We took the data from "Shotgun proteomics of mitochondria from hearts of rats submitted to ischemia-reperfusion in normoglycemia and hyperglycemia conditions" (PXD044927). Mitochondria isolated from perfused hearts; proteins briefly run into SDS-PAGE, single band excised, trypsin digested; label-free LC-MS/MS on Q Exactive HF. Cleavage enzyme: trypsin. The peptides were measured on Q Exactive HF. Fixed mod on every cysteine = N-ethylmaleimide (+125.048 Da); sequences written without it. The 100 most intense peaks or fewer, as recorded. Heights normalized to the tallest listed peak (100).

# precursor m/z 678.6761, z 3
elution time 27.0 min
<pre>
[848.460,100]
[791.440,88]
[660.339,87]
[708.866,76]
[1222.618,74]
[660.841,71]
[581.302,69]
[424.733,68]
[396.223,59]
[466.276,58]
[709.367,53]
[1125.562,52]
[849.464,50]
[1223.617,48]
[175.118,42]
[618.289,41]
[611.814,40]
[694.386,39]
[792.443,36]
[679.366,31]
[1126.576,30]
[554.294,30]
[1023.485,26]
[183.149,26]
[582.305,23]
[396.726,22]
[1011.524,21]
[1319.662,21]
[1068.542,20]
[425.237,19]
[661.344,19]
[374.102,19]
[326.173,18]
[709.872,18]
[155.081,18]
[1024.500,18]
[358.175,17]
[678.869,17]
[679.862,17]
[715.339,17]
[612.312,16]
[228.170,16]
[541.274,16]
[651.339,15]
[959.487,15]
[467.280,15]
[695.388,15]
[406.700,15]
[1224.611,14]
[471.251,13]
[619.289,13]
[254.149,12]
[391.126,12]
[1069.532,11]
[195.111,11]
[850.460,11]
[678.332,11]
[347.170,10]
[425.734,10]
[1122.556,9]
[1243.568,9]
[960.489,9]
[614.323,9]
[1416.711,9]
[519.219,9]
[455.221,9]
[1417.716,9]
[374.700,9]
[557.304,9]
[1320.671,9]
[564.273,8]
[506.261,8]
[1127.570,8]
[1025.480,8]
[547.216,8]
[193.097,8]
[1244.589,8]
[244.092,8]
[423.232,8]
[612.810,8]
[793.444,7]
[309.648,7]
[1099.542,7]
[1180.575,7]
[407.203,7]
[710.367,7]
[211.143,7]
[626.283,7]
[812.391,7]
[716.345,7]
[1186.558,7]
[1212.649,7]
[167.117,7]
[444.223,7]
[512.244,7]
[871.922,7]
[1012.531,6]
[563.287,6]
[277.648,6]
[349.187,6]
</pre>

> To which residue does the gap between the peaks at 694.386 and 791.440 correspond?
The two peaks differ by 97.054; this matches proline (P), residue mass 97.053.

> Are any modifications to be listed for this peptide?
Yes. Present: oxidation on M5.

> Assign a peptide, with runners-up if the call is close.
VKQDM[+15.9949]PPPGGYGPIDYKR, probability 99%

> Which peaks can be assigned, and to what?
int(PG)	155.081
int(PP-CO)	167.117
y1	175.118
int(PP)	195.111
b2-NH3	211.143
b2	228.170
int(QD)	244.092
b5^2+	309.648
int(PPPG)	349.187
b6^2+	358.175
int(QDM[+15.9949])	391.126
y6^2+	396.223
y6^2+ isotope	396.726
b7^2+	406.700
b7^2+ isotope	407.203
y7^2+	424.733
y7^2+ isotope	425.237
y7^2+ 2nd isotope	425.734
b8^2+	455.221
y3	466.276
y3 isotope	467.280
b4	471.251
y8^2+	506.261
b10^2+	512.244
int(KQDM[+15.9949])	519.219
b5-CH4SO	554.294
y10^2+	563.287
y4-NH3	564.273
y4	581.302
y4 isotope	582.305
y11^2+	611.814
y11^2+ isotope	612.312
y11^2+ 2nd isotope	612.810
b5	618.289
b5 isotope	619.289
y12-H2O^2+	651.339
y12^2+	660.339
y12^2+ isotope	660.841
y12^2+ 2nd isotope	661.344
y5	694.386
y5 isotope	695.388
y13^2+	708.866
y13^2+ isotope	709.367
y13^2+ 2nd isotope	709.872
b6	715.339
b6 isotope	716.345
y6	791.440
y6 isotope	792.443
y6 2nd isotope	793.444
b7	812.391
y7	848.460
y7 isotope	849.464
b10-CH4SO	959.487
b10-CH4SO isotope	960.489
y8	1011.524
y8 isotope	1012.531
b10	1023.485
y9	1068.542
b11-CH4SO	1122.556
y10	1125.562
b11	1186.558
y11	1222.618
y11 isotope	1223.617
y11 2nd isotope	1224.611
b12	1243.568
y12	1319.662
y12 isotope	1320.671
y13	1416.711
y13 isotope	1417.716

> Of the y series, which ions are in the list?
y1, y3, y4, y5, y6, y7, y8, y9, y10, y11, y12 and y13.

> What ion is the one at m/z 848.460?
m/z 848.460 is assigned as y7, that is, the last 7 residues (GPIDYKR), charge 1+.

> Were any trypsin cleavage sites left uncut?
It contains 2, located after K2 and K17.